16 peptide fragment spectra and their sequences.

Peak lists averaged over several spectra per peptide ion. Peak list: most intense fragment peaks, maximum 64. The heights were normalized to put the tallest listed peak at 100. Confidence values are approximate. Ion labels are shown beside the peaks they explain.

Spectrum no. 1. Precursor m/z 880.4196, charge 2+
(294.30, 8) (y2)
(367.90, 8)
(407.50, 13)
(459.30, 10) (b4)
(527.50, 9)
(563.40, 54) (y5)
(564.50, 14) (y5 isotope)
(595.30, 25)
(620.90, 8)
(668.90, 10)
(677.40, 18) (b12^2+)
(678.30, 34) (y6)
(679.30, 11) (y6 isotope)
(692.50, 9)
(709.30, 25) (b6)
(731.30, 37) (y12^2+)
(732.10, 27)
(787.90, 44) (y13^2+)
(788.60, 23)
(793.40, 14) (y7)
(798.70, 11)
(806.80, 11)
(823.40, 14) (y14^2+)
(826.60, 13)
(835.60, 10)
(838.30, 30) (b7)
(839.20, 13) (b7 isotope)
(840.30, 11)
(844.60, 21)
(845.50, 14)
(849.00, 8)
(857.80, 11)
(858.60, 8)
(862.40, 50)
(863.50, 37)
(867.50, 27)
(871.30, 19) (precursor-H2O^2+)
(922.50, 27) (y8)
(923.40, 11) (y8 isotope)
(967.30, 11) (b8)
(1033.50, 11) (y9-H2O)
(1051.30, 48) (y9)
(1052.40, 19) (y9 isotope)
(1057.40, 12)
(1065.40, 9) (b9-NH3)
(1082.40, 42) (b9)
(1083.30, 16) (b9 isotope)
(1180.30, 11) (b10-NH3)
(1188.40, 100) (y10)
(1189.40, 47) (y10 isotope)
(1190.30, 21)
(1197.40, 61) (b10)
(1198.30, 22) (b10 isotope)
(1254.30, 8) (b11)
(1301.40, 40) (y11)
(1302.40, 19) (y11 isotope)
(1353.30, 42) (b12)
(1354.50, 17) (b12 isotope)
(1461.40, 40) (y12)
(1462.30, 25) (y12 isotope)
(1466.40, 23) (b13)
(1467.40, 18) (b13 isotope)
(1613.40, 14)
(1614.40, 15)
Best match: NAIC(+57.02)IHEEDDGVLFK [99%]
Mods: carbamidomethylation on C4

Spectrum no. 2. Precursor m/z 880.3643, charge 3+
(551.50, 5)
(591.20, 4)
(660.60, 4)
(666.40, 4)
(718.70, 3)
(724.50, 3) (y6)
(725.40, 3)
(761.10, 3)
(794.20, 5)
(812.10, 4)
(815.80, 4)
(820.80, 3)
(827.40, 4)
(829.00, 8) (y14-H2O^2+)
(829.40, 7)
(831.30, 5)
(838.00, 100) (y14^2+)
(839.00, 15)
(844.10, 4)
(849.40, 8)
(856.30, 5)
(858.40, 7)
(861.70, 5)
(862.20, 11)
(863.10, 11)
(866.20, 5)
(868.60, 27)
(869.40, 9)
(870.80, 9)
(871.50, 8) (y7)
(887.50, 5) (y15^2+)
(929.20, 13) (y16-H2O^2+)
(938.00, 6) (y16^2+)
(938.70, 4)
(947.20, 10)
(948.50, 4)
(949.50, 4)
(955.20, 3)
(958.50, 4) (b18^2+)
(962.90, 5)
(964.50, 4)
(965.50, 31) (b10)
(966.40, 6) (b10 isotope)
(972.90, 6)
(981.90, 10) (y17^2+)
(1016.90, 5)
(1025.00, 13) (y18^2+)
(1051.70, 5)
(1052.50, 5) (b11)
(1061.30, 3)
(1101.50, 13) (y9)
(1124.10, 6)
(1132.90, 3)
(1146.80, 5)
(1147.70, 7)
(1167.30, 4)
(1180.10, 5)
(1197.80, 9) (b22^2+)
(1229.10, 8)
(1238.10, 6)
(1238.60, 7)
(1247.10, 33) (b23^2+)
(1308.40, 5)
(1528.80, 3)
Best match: SSDDDASSTVSQQTETEM(+15.99)DSFEVK [90%]
Mods: oxidation on M18

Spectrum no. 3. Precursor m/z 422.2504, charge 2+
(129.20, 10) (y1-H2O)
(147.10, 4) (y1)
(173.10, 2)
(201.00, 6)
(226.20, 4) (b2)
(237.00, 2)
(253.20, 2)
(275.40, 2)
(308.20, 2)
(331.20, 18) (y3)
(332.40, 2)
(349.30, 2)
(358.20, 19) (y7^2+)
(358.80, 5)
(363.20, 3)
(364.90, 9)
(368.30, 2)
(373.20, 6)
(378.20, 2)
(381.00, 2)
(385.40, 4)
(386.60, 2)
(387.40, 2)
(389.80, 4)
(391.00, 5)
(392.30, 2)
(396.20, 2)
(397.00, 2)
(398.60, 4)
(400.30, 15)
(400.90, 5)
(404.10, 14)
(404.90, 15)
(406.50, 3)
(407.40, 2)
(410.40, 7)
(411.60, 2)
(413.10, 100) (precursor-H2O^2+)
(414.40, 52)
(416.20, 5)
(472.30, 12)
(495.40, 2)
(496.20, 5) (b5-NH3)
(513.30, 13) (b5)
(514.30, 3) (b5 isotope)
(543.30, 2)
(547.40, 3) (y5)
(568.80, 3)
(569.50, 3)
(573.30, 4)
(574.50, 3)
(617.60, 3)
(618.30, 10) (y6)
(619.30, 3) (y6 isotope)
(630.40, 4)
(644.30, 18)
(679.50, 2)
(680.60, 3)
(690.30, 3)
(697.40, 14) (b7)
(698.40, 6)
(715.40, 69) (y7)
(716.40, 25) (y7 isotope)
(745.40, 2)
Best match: KPATDALK [99%]
Mods: none

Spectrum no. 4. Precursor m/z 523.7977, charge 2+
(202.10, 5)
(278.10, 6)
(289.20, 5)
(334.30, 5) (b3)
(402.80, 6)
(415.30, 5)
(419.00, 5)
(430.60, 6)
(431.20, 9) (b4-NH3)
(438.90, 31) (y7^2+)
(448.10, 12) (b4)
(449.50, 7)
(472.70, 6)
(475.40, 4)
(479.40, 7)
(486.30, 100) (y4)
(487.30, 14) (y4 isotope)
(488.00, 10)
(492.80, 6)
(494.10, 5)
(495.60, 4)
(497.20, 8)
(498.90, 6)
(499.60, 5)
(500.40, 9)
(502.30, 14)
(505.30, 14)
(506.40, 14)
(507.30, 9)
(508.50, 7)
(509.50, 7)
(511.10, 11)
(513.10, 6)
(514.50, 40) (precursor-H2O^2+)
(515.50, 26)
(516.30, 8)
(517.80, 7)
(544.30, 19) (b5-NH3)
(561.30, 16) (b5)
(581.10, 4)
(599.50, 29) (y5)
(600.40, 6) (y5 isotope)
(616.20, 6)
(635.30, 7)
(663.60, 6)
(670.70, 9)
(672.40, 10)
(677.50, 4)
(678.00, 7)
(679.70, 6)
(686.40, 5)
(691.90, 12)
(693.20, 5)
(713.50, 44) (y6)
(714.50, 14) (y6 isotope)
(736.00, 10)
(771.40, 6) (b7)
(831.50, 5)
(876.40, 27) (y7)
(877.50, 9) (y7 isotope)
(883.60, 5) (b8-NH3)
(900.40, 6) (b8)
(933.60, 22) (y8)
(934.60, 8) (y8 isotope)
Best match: LGYNLPLEK [99%]
Mods: none

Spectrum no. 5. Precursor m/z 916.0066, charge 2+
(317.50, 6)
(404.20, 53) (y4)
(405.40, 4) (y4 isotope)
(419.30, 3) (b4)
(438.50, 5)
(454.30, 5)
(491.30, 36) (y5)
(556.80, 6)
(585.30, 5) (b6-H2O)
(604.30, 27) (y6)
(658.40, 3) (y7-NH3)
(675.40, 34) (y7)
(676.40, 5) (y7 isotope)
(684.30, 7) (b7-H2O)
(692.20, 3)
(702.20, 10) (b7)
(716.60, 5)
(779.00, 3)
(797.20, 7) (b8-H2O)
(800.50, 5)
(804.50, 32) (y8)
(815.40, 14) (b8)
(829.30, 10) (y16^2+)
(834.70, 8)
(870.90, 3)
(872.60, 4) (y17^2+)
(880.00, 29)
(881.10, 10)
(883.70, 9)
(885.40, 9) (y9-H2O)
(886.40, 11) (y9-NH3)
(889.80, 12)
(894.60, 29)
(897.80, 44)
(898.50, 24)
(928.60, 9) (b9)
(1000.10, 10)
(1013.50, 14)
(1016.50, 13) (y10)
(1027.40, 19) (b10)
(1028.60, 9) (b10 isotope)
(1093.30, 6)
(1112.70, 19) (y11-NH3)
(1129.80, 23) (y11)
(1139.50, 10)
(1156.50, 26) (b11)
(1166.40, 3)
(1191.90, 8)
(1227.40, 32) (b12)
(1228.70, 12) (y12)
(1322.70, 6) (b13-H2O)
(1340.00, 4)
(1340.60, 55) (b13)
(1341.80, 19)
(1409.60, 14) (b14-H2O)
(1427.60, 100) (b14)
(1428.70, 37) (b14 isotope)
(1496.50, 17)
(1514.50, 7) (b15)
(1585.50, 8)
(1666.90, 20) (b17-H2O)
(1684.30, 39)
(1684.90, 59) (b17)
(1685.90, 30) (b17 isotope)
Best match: SSDEALVLLVEAISSAVK [99%]
Mods: none

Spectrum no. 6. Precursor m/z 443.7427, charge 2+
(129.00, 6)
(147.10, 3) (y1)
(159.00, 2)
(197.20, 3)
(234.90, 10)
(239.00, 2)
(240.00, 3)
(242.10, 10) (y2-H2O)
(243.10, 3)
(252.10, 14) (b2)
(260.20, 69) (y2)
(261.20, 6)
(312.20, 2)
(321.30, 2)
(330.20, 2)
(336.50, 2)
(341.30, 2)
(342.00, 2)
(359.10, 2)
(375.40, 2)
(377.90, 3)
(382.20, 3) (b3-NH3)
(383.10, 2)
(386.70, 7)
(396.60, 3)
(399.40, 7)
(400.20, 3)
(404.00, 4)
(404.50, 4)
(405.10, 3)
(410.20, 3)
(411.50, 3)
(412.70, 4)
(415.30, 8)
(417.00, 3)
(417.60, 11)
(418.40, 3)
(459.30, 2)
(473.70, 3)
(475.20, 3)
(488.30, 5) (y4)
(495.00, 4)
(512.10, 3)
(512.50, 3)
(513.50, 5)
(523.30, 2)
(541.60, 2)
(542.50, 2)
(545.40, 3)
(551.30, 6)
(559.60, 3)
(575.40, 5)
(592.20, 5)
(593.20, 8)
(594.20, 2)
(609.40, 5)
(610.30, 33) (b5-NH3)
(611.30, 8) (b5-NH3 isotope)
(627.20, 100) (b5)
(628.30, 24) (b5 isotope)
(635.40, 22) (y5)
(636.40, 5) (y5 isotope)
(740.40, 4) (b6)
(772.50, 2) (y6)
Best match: NHFLDLK [99%]
Mods: none

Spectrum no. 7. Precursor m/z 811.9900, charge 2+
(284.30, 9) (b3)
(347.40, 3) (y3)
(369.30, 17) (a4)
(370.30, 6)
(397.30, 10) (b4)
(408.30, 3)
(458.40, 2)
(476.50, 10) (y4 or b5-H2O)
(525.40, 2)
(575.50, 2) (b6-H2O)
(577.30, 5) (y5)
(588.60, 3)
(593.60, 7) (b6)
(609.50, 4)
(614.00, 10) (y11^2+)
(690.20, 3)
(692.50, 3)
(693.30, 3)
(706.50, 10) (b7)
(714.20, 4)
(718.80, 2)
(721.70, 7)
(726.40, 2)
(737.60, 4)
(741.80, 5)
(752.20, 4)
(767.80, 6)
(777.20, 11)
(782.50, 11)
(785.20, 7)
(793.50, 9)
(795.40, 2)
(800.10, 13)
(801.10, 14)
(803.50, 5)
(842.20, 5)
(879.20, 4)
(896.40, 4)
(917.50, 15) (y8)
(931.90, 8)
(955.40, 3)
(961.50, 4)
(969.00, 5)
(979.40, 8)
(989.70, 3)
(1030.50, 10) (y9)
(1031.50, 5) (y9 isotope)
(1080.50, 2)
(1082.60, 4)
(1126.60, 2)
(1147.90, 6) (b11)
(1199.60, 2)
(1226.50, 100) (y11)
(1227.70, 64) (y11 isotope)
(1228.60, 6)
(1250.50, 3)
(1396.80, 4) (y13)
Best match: LLGLPVIVQLTEAEK [99%]
Mods: none

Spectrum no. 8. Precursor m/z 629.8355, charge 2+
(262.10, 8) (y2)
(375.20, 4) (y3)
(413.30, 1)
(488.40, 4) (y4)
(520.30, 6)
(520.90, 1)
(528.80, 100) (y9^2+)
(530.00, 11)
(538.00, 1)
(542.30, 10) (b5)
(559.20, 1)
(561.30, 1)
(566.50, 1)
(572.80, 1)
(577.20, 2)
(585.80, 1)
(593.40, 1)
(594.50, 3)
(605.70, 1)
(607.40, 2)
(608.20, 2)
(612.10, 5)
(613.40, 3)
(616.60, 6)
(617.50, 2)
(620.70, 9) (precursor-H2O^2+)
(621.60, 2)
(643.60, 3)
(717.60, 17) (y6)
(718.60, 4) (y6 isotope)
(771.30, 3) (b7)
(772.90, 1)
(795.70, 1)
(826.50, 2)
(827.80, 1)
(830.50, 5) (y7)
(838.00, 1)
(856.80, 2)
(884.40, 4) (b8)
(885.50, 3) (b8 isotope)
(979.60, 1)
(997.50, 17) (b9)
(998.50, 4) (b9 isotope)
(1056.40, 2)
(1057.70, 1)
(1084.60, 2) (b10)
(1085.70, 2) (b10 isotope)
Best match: SDPEITQLLSR [99%]
Mods: none

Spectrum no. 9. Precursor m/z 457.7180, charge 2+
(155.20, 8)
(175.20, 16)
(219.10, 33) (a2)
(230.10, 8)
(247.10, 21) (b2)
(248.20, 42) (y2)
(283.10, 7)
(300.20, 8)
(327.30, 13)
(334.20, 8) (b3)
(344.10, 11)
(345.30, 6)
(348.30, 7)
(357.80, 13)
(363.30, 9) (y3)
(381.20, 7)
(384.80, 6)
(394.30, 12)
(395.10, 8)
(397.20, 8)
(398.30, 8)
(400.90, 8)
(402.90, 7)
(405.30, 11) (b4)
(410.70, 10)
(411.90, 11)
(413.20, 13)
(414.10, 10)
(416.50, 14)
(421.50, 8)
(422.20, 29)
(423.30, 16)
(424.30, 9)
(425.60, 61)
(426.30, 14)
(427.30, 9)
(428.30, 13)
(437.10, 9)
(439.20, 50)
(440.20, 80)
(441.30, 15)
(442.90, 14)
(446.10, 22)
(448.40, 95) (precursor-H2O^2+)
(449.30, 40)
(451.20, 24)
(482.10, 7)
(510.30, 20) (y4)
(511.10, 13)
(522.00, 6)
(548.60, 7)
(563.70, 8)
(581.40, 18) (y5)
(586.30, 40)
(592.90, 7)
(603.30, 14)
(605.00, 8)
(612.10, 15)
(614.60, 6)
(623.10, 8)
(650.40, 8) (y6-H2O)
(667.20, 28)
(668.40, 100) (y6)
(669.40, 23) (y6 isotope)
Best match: M(+15.99)VSAFDTK [99%]
Mods: oxidation on M1

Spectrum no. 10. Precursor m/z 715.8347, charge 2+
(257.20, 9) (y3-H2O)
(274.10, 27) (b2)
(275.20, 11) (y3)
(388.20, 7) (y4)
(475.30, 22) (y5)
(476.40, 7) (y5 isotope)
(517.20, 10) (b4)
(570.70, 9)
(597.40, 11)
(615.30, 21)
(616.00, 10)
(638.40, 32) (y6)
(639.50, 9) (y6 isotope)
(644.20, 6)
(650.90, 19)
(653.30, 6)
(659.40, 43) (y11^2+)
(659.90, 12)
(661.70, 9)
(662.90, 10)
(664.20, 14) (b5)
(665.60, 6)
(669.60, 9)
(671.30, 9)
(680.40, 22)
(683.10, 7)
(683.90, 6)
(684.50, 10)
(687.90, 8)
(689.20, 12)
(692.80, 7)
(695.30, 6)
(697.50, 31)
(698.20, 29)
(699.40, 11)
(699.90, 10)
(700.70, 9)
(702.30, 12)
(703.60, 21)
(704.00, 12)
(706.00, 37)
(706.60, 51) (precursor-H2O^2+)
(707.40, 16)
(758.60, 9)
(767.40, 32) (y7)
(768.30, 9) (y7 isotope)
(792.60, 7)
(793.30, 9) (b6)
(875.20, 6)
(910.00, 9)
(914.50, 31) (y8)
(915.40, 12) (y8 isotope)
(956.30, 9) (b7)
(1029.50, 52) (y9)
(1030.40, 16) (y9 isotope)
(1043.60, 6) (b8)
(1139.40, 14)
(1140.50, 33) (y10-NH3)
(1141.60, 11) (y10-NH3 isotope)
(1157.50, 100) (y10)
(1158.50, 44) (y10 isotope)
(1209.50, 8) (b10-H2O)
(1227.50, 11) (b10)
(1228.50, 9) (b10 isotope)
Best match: LC(+57.02)QDFEYSLAGK [99%]
Mods: carbamidomethylation on C2

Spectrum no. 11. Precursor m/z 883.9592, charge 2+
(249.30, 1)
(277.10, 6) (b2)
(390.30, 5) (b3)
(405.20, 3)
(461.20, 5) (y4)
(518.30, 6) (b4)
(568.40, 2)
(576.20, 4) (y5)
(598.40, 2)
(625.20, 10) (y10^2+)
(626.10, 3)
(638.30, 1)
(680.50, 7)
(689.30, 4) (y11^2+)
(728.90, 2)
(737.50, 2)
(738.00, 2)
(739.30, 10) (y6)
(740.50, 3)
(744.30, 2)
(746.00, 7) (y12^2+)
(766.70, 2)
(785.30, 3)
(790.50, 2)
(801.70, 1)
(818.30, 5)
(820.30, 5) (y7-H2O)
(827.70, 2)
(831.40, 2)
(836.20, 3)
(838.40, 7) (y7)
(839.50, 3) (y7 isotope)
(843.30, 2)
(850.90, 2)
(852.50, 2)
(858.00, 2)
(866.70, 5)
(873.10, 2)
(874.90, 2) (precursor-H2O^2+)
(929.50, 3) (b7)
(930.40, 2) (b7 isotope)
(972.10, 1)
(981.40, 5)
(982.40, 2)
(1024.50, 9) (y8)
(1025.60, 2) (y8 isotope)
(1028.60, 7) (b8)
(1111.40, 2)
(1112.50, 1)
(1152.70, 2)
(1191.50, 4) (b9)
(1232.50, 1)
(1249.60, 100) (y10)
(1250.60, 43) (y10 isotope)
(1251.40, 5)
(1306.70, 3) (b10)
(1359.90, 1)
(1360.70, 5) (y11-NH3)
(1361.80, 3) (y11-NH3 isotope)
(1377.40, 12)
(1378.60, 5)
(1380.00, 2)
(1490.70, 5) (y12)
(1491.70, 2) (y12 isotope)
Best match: IYIQPQWVYDSINK [99%]
Mods: none

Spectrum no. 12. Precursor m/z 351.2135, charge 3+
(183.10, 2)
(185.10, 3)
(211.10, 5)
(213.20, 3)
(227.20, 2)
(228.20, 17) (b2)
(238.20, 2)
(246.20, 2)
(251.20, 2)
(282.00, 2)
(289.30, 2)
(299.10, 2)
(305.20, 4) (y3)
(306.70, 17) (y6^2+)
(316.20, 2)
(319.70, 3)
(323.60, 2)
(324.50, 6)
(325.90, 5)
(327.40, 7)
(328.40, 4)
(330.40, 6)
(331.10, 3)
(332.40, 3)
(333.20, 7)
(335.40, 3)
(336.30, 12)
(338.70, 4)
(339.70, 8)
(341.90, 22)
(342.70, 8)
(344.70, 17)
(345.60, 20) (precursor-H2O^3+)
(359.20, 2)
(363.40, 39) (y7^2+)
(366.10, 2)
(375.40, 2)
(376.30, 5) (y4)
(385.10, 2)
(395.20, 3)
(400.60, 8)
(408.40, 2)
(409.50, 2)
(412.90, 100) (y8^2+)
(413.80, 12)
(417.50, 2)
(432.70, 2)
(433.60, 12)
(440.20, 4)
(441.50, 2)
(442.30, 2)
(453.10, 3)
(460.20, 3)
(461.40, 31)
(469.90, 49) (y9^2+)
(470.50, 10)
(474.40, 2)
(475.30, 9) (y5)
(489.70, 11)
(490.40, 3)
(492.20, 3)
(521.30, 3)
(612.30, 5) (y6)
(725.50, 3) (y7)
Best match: LNVIHVAGTK [99%]
Mods: none

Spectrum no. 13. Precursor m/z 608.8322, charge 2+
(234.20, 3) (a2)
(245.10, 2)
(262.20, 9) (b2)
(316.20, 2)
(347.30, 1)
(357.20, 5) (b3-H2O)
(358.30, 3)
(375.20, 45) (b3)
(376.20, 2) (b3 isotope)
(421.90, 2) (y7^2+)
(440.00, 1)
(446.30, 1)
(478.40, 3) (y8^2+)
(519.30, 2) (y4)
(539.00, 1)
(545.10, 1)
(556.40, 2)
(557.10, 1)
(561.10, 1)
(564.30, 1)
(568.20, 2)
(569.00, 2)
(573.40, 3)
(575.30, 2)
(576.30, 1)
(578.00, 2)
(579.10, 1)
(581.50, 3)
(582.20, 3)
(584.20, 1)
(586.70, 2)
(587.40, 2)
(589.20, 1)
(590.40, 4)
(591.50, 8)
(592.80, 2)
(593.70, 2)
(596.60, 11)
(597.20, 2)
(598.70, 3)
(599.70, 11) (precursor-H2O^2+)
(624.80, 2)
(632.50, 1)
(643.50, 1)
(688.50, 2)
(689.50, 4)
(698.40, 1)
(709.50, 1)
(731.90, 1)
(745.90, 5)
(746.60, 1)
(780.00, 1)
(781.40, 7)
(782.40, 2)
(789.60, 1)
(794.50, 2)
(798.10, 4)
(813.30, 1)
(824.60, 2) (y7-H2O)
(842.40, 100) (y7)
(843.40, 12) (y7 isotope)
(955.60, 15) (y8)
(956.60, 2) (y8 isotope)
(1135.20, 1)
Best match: NFIPILDEQK [99%]
Mods: none

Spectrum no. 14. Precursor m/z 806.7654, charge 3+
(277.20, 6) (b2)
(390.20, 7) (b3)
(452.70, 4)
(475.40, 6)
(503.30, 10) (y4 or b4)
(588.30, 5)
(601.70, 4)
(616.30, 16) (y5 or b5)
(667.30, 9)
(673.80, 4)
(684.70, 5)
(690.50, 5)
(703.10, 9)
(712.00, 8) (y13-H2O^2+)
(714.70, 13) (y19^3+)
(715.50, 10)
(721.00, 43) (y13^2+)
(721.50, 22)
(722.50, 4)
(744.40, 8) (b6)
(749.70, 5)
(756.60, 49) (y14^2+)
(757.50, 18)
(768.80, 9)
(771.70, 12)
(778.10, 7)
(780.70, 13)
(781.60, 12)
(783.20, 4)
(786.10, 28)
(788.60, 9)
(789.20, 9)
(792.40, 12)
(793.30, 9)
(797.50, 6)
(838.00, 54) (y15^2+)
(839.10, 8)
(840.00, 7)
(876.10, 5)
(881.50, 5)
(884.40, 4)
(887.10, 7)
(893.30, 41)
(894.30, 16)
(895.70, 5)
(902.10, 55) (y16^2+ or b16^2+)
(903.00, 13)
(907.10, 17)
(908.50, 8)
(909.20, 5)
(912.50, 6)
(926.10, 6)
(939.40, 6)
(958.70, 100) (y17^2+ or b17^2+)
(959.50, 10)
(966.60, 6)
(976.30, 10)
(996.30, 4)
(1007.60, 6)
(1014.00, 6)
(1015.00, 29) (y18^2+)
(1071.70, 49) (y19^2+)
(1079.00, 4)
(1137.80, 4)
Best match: LYLILQYAPGGELFSHLAEQR [99%]
Mods: none

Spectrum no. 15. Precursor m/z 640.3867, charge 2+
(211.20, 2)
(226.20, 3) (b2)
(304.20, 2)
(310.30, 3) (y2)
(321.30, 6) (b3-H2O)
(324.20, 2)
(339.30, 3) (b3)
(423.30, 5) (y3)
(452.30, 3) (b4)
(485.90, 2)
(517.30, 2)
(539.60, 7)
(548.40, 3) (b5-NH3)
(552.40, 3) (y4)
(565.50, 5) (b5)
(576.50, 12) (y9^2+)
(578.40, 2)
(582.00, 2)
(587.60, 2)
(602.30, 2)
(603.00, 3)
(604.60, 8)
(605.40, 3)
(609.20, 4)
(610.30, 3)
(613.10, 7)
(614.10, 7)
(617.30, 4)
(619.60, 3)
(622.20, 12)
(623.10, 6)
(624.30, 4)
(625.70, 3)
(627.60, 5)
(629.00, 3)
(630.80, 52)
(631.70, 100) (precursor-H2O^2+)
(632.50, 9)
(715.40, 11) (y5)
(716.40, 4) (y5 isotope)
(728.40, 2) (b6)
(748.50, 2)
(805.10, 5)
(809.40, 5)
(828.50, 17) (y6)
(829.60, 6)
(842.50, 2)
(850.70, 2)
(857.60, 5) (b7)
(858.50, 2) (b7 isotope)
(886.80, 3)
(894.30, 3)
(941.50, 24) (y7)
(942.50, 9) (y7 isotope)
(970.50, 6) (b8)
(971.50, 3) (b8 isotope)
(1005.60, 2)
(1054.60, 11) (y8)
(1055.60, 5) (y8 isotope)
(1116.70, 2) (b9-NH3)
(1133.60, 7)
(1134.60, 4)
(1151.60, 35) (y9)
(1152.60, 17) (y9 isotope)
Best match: KPILLYELYK [99%]
Mods: none

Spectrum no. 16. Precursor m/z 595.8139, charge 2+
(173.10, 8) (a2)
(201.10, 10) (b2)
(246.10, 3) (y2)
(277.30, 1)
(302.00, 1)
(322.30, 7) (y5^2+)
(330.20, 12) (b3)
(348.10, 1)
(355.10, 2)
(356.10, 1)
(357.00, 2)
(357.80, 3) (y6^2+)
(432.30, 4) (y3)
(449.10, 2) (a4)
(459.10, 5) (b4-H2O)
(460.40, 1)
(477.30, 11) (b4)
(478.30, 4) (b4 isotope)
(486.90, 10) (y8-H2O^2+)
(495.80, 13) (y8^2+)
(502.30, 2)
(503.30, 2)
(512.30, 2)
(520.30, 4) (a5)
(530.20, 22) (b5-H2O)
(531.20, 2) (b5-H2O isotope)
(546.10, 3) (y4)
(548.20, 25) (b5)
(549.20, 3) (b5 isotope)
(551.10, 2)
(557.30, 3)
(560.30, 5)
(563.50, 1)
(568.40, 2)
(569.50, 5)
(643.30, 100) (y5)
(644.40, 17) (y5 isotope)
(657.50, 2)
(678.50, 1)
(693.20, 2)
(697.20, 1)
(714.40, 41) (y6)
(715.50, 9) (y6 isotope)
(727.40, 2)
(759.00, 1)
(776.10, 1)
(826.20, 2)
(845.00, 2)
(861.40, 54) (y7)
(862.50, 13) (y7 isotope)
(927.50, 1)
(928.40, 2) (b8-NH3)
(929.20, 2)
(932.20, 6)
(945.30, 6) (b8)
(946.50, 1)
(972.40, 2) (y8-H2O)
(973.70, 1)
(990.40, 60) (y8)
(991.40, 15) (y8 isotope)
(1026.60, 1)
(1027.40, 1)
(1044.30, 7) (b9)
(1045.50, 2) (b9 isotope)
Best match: SIEFAPNWVK [99%]
Mods: none

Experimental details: The sample comes from Schizosaccharomyces pombe. Fragmentation technique: CID. The fragment scans are low resolution (about ±0.5 m/z).